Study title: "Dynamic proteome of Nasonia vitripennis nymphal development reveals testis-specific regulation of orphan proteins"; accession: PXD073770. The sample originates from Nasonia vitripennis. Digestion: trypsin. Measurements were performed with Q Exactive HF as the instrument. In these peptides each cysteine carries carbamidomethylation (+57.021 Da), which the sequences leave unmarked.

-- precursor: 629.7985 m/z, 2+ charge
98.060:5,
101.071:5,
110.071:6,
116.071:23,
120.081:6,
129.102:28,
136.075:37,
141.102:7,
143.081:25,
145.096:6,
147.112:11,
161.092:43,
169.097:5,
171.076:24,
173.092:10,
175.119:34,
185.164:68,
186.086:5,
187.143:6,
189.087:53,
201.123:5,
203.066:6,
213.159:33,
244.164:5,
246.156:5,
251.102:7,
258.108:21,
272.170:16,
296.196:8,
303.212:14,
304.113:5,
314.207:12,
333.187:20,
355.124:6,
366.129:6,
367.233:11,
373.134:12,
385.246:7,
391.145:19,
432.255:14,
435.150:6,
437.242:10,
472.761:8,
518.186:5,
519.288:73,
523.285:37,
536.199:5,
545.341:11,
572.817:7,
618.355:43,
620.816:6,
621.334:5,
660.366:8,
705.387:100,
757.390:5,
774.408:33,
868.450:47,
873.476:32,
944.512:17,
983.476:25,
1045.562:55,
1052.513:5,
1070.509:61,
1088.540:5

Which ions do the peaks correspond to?
y1	175.119
y2	246.156
y3	333.187
y4	432.255
y5	519.288
y6	618.355
y7	705.387
y8	868.450
y9	983.476
y10	1070.509
b2	189.087
b4	391.145
b2-H2O	171.076
b3-H2O	258.108
b4-H2O	373.134
b5-H2O	536.199
a2	161.092
int(SD)	203.066
int(YS)	251.102
int(TSD)	304.113
int(SDY)	366.129
imm(Y)	136.075

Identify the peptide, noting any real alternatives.
STSDYSVSVSAR (99%)
Probably co-isolated: LVTAVNDIEKR/2 at m/z 629.36, with b2 213.159, y2 303.212, b3 314.207, b4 385.246, y4 545.341, y5 660.366, y6 774.408, y7 873.476, y8 944.512, y9 1045.562